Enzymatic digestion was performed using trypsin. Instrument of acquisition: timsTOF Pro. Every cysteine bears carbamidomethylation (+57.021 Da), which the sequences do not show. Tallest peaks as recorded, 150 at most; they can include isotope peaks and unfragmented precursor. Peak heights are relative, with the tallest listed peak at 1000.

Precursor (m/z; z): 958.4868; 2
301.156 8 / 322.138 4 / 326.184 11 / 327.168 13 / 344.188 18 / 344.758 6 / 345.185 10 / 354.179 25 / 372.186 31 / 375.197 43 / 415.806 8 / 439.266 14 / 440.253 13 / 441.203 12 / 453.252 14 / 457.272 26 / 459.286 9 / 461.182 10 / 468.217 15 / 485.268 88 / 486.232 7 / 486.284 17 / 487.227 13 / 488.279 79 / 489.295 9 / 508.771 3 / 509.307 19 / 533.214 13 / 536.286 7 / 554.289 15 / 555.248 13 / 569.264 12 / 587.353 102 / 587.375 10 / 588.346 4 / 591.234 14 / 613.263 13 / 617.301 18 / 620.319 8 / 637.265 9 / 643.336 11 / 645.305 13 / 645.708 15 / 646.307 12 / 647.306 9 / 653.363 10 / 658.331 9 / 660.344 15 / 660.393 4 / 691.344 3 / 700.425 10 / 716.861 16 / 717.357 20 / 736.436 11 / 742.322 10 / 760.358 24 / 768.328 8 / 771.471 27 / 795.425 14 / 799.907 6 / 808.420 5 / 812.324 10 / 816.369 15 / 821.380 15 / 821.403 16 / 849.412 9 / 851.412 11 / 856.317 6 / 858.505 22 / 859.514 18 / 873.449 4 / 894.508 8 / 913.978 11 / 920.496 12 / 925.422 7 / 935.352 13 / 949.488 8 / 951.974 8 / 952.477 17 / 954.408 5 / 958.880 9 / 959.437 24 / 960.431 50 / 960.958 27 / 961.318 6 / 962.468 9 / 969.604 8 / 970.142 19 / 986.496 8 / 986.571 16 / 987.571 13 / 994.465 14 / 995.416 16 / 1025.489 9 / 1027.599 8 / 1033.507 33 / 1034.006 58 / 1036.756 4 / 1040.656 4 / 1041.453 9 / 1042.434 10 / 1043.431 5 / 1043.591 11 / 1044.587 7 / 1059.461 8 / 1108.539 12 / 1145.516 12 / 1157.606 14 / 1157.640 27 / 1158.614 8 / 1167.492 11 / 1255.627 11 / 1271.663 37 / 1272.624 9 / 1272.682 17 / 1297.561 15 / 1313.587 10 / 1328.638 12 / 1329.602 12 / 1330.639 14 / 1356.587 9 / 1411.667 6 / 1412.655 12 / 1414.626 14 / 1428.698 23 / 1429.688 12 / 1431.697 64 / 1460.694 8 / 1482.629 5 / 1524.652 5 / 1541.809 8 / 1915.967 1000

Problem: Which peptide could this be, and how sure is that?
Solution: TGAAAICNGGGGASAIVIERA
Match confidence: high, 99%

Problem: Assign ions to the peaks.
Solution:
375.197: y3
488.279: y4
587.353: y5
700.425: y6
771.471: y7
858.505: y8
986.571: y10
1043.591: y11
1157.640: y13
1271.663: y14
1431.697: y15
808.420: y17(2+)
301.156: b4
372.186: b5
485.268: b6
645.305: b7
816.369: b9
1145.516: b14
1329.602: b16
1428.698: b17
913.978: b20(2+)
799.907: y17-NH3(2+)
354.179: b5-H2O
742.322: b8-NH3
1041.453: b13-NH3
1411.667: b17-NH3
949.488: prec-H2O(2+)
1915.967: prec
859.514: y8+i
987.571: y10+i
1044.587: y11+i

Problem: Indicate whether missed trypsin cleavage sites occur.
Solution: The peptide has 1, after R20.